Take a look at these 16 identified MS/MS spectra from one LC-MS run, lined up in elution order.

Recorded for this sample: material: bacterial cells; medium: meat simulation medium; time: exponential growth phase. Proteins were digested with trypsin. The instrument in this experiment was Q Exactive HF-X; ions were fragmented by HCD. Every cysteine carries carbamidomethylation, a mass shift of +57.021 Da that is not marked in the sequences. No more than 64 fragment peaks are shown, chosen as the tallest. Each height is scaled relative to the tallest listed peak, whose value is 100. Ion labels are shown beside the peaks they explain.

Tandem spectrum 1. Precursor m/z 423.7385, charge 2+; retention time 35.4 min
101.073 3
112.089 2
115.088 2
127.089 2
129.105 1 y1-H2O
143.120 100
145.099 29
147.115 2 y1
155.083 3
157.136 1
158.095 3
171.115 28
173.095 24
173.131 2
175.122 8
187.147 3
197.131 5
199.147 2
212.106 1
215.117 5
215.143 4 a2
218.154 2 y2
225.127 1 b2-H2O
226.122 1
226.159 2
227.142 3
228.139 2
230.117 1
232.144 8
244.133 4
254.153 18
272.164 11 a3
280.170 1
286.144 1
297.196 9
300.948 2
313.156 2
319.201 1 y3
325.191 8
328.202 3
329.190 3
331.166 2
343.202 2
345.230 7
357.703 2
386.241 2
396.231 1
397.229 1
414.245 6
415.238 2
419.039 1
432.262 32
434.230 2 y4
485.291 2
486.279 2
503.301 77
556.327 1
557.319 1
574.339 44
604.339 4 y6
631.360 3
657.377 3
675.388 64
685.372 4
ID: ELGLDTAK (prob. 0.90)
Calculated mass: 845.4494 Da | Bond coverage: 5 of 7 | Precursor neutral mass: 845.462 Da
Likely co-fragmented peptide: GITAASLGR, charge 2, m/z 423.25; its peaks: 171.12 (b2) | 175.12 (y1) | 232.14 (y2) | 343.20 (b4) | 345.23 (y3) | 432.26 (y4) | 503.30 (y5) | 574.34 (y6) | 675.39 (y7)

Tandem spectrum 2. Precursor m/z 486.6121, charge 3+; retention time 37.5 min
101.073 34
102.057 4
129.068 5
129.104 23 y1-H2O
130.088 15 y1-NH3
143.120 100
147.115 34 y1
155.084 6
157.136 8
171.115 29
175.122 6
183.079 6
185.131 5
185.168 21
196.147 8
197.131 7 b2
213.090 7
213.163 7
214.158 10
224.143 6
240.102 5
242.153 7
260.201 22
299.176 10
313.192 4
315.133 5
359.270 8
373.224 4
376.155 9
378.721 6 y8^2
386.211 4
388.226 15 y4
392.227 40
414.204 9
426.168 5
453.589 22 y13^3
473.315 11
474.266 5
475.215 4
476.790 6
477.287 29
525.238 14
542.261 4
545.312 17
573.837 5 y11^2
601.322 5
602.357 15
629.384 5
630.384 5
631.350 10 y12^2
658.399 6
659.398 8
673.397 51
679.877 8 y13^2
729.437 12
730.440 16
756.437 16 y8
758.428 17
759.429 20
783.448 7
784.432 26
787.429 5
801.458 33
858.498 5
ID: VPDYVKPSLAPGSK (prob. 0.90)
Calculated mass: 1456.7926 Da | Bond coverage: 6 of 13 | Precursor neutral mass: 1456.814 Da

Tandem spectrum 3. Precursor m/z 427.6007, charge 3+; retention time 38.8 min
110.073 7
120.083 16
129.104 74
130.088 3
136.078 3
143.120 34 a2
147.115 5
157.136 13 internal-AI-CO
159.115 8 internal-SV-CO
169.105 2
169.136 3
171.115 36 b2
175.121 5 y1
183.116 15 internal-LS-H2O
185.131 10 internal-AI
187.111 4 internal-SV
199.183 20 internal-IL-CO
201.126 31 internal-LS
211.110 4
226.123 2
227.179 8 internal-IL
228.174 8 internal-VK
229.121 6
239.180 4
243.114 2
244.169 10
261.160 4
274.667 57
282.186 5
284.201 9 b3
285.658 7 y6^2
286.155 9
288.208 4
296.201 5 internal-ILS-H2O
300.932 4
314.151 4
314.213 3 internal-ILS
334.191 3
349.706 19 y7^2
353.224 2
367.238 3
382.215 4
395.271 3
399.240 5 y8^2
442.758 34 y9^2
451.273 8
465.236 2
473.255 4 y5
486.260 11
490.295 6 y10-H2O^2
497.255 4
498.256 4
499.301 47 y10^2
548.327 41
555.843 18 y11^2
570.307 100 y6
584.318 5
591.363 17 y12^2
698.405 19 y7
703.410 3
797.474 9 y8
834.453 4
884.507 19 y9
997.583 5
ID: VAILSVKPGSGPR (prob. 0.99)
Calculated mass: 1279.7612 Da | Bond coverage: 9 of 12 | Precursor neutral mass: 1279.780 Da

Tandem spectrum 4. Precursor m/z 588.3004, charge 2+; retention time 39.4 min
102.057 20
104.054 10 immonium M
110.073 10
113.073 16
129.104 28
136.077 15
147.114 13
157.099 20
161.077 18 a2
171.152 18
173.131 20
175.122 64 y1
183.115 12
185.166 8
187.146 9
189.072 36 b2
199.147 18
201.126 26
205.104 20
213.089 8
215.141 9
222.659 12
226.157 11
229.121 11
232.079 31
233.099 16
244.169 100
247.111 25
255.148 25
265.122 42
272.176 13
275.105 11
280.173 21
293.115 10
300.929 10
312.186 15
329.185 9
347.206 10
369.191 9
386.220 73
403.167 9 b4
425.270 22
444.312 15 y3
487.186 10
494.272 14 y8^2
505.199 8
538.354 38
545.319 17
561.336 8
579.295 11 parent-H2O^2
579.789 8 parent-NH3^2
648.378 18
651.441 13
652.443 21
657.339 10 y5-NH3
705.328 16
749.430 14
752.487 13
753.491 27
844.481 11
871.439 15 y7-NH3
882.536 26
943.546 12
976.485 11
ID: GMVDVDDLRR (prob. 0.90)
Calculated mass: 1174.5765 Da | Bond coverage: 4 of 9 | Taxon: Brochothrix thermosphacta | Precursor neutral mass: 1174.586 Da
Likely co-fragmented peptide: EYETIIIHR, charge 2, m/z 587.33; its peaks: 425.27 (y3) | 538.35 (y4) | 651.44 (y5) | 752.49 (y6)

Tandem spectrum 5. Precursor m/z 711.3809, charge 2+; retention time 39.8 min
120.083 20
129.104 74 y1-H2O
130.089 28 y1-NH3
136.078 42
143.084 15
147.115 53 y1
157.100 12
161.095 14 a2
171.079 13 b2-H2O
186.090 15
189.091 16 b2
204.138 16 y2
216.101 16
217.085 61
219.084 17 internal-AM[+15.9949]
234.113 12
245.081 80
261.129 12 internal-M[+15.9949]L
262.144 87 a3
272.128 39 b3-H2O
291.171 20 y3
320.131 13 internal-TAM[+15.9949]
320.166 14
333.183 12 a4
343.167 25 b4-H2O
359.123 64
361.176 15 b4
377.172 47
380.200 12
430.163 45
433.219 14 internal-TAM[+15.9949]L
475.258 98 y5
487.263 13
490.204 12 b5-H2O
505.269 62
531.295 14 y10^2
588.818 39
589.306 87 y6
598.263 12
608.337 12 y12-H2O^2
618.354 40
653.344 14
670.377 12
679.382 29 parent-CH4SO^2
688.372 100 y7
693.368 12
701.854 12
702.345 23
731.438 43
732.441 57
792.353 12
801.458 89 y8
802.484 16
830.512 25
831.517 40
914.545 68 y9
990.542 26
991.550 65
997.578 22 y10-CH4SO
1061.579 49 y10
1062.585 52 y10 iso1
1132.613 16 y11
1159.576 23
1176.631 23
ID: TSTAM[+15.9949]LIVNPSSGK (prob. 0.99)
Calculated mass: 1420.7232 Da | Bond coverage: 11 of 13 | Precursor neutral mass: 1420.747 Da

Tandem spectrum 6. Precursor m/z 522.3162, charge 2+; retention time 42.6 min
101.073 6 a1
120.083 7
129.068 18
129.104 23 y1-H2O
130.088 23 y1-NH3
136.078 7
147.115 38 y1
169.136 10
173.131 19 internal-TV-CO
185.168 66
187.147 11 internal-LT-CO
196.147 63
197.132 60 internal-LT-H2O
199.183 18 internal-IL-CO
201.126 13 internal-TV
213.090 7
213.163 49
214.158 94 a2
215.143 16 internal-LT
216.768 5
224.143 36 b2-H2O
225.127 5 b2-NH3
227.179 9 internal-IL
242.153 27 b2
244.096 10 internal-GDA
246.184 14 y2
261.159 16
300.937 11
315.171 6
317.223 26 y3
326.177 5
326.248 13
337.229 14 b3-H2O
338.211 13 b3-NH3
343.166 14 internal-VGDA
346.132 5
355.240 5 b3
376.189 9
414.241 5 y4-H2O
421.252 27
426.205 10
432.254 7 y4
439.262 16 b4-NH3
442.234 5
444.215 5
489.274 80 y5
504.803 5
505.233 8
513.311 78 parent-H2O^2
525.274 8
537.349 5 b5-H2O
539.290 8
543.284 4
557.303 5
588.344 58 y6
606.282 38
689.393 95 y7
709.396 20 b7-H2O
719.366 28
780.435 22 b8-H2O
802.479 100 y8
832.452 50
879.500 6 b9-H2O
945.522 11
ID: QILTVGDAVK (prob. 0.99)
Calculated mass: 1042.6023 Da | Bond coverage: 8 of 9 | Taxon: Brochothrix thermosphacta | Precursor neutral mass: 1042.618 Da

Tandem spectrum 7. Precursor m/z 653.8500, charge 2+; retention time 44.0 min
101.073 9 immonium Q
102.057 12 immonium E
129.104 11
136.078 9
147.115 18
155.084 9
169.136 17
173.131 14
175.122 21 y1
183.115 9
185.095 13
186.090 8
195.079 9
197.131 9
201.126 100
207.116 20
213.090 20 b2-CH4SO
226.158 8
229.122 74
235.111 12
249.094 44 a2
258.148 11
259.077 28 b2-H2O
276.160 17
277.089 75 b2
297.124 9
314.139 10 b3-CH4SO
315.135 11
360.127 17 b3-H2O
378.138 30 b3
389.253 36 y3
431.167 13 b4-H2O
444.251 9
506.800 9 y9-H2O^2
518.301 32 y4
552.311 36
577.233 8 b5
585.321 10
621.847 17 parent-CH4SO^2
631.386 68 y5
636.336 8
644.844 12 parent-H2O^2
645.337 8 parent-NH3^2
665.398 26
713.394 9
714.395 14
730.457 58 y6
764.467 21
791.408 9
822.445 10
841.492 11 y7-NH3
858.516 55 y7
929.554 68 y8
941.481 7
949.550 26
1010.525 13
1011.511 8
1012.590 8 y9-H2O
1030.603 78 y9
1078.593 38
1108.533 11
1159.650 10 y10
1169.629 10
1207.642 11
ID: M[+15.9949]ETAQVLETIR (prob. 0.99)
Calculated mass: 1305.6599 Da | Bond coverage: 9 of 10 | Taxon: Brochothrix thermosphacta | Precursor neutral mass: 1305.685 Da
Likely co-fragmented peptide: VEEGQVIYIEK, charge 2, m/z 653.86; its peaks: 147.12 (y1) | 229.12 (b2) | 276.16 (y2) | 552.31 (y4) | 665.40 (y5) | 764.47 (y6) | 949.55 (y8) | 1078.59 (y9) | 1207.64 (y10)

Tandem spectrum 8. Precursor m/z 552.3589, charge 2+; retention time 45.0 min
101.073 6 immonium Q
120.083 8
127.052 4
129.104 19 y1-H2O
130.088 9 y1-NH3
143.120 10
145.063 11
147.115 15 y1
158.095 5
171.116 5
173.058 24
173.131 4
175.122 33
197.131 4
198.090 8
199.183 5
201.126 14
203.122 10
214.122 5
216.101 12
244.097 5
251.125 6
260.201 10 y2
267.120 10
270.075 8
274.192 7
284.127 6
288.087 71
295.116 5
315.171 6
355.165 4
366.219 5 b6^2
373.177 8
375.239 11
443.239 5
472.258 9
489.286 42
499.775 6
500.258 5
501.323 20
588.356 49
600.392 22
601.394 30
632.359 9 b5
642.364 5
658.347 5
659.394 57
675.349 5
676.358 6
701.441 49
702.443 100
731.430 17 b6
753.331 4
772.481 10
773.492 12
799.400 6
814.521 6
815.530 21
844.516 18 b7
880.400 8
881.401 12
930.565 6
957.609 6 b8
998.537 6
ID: RAYQLVLLK (prob. 0.90)
Calculated mass: 1102.6863 Da | Bond coverage: 4 of 8 | Taxon: Brochothrix thermosphacta | Precursor neutral mass: 1102.703 Da
Likely co-fragmented peptide: M[+15.9949]FDKVDQLAVNSIR, charge 3, m/z 551.30; its peaks: 175.12 (y1) | 295.12 (b2) | 375.24 (y3) | 489.29 (y4) | 588.36 (y5) | 659.39 (y6) | 772.48 (y7) | 880.40 (b7)

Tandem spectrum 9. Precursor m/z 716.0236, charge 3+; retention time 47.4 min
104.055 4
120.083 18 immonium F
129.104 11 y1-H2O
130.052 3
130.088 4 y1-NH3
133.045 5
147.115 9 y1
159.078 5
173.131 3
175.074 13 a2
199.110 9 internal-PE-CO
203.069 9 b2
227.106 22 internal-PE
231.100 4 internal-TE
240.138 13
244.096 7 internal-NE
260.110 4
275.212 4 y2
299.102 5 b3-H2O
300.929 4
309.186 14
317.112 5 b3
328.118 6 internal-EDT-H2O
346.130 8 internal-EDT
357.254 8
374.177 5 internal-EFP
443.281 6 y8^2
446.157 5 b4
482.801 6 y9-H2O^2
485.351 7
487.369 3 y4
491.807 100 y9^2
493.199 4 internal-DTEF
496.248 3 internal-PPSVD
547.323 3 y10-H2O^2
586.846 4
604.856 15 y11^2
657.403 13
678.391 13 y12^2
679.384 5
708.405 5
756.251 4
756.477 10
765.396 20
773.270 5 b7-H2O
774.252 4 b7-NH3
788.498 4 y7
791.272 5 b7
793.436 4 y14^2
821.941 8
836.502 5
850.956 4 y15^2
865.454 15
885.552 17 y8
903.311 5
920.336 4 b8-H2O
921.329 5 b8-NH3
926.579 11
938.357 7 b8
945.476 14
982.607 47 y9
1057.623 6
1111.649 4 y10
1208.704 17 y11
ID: DSNEDTEFPEPPSVDVIKK (prob. 0.99)
Calculated mass: 2145.0114 Da | Bond coverage: 13 of 18 | Taxon: Brochothrix thermosphacta | Precursor neutral mass: 2145.049 Da
Likely co-fragmented peptide: GTVCSLGDNDAMGLVGDKPLK, charge 3, m/z 716.36; its peaks: 159.08 (b2) | 357.25 (y3) | 485.35 (y4) | 657.40 (y6) | 756.48 (y7) | 926.58 (y9) | 1057.62 (y10)

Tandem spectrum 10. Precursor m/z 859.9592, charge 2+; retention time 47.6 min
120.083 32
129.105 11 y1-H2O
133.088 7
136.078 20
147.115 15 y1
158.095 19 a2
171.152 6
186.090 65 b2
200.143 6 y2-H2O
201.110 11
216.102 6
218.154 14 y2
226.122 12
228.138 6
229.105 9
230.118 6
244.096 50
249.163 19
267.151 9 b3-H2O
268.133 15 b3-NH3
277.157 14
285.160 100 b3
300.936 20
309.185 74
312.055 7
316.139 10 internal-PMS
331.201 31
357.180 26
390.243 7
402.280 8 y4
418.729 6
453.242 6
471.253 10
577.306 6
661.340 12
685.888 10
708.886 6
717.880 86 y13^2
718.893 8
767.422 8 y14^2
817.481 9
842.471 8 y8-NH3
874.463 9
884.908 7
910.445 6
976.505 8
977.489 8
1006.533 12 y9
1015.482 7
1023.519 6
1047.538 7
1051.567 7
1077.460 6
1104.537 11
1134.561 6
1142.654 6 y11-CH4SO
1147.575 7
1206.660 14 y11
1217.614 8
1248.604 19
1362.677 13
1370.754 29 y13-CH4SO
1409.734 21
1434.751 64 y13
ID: NAVPMSIM[+15.9949]EQTVAIAK (prob. 0.90)
Calculated mass: 1717.8743 Da | Bond coverage: 7 of 15 | Taxon: Brochothrix thermosphacta | Precursor neutral mass: 1717.904 Da

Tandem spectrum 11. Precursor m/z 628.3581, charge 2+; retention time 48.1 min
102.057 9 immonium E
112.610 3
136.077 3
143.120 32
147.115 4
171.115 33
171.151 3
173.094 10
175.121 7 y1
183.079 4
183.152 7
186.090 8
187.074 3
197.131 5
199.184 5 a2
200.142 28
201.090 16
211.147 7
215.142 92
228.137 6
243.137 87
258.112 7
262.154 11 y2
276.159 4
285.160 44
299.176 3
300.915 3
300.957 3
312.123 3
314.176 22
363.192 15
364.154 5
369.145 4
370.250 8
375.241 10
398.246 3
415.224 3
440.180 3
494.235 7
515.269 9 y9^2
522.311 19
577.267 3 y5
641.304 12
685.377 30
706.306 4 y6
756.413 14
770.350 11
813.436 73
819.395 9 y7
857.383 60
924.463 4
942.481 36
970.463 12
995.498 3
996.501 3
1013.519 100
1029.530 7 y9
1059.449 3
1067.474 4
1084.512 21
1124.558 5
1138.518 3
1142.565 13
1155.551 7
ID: IIPIIEGEESR (prob. 0.90)
Calculated mass: 1254.6820 Da | Bond coverage: 6 of 10 | Taxon: Brochothrix thermosphacta | Precursor neutral mass: 1254.702 Da
Likely co-fragmented peptide: LEAEGAYFLSR, charge 2, m/z 628.33; its peaks: 243.14 (b2) | 314.18 (b3) | 375.24 (y3) | 522.31 (y4) | 685.38 (y5) | 756.41 (y6) | 813.44 (y7) | 942.48 (y8) | 1013.52 (y9) | 1142.57 (y10)

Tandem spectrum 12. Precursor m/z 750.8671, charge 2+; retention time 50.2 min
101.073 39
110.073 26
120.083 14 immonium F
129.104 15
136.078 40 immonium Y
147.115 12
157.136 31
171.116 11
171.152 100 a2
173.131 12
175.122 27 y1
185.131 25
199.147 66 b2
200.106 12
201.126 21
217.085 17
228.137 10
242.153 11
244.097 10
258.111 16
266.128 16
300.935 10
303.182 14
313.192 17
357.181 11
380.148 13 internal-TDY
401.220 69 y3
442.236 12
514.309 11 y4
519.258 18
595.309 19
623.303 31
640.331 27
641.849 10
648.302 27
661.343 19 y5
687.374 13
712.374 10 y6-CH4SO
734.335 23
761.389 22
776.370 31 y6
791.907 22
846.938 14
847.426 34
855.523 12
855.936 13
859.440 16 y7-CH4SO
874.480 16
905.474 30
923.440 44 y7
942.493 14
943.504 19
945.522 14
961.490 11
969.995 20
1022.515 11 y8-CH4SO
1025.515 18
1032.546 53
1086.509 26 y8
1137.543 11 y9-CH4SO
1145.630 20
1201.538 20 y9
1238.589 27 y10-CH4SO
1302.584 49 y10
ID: VVTDYFDM[+15.9949]IPER (prob. 0.99)
Calculated mass: 1499.6966 Da | Bond coverage: 9 of 11 | Taxon: Brochothrix thermosphacta | Precursor neutral mass: 1499.720 Da

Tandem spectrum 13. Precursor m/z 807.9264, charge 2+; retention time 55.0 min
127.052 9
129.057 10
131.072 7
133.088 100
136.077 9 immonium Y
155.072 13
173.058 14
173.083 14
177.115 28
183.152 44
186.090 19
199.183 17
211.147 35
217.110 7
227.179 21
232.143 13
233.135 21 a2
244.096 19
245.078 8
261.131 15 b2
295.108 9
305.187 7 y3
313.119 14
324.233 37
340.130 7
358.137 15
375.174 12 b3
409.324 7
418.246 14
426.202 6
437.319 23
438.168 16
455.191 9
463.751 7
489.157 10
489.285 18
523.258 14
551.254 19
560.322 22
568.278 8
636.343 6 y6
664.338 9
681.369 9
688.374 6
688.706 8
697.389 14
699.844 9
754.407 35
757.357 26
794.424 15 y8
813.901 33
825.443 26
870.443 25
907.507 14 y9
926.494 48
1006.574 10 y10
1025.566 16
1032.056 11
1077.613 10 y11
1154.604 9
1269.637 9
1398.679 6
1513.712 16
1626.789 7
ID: M[+15.9949]INYAVIGTSMITGK (prob. 0.90)
Calculated mass: 1613.8157 Da | Bond coverage: 8 of 14 | Taxon: Brochothrix thermosphacta | Precursor neutral mass: 1613.838 Da

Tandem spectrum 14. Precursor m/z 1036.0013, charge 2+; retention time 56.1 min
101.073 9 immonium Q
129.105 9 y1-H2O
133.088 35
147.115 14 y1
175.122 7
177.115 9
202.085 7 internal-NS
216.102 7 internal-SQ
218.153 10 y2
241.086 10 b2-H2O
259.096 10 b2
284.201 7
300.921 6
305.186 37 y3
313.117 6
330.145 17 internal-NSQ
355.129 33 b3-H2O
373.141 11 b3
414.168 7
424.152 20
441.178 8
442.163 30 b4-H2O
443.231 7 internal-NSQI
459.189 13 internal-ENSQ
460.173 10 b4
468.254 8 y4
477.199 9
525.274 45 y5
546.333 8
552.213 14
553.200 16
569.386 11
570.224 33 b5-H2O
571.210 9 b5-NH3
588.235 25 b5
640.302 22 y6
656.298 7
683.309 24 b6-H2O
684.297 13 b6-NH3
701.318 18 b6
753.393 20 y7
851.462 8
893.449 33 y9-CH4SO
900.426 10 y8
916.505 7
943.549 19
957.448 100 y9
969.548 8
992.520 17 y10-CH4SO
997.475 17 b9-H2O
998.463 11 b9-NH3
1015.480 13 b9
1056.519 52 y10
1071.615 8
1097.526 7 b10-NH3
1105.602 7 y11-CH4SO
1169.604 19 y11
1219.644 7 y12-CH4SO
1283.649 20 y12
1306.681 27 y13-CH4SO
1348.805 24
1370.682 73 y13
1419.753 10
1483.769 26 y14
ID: EENSQISNLVGM[+15.9949]LDGYSAK (prob. 0.99)
Calculated mass: 2069.9576 Da | Bond coverage: 17 of 18 | Precursor neutral mass: 2069.988 Da

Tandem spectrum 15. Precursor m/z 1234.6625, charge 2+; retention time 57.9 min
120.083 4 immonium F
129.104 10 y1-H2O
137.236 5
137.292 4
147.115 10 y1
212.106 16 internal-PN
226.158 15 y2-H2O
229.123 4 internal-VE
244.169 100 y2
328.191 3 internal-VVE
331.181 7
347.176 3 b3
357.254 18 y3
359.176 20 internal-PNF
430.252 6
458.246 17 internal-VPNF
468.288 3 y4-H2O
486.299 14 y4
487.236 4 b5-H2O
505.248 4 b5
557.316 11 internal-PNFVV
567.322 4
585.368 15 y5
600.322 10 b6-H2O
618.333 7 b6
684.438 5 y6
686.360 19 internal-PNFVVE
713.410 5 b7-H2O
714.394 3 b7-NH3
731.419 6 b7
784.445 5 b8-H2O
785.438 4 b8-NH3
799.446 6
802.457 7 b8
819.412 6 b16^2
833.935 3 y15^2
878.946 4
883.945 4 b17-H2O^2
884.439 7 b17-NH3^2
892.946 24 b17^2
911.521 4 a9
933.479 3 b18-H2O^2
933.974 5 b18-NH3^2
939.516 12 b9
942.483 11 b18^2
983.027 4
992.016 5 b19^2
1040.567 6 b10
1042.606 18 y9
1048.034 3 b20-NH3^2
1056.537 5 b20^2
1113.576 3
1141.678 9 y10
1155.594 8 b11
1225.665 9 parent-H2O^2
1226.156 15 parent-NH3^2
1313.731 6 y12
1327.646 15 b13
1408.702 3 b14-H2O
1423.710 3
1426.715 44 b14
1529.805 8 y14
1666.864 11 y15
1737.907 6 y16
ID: AFQGTLLAHTDGDVPNFVVEIPK (prob. 0.99)
Calculated mass: 2467.2747 Da | Bond coverage: 17 of 22 | Taxon: Brochothrix thermosphacta | Precursor neutral mass: 2467.310 Da

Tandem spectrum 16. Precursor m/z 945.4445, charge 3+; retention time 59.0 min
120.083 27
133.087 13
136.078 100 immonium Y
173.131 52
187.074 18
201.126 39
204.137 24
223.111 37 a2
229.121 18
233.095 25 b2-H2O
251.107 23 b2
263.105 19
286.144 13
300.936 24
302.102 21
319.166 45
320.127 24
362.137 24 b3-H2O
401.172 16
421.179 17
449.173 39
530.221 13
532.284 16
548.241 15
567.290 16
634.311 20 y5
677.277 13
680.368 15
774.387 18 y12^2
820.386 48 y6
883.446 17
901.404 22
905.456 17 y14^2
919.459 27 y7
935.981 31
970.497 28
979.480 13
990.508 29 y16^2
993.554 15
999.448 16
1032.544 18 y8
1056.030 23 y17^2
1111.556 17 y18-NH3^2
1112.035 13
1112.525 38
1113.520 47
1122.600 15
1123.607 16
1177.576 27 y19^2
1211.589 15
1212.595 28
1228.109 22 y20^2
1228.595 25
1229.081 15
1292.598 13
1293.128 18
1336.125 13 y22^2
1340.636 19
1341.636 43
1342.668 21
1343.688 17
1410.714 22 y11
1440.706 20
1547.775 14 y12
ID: YSETDQMAVVYHTNYLVWCEIGR (prob. 0.90)
Calculated mass: 2833.2840 Da | Bond coverage: 13 of 22 | Taxon: Brochothrix thermosphacta | Precursor neutral mass: 2833.312 Da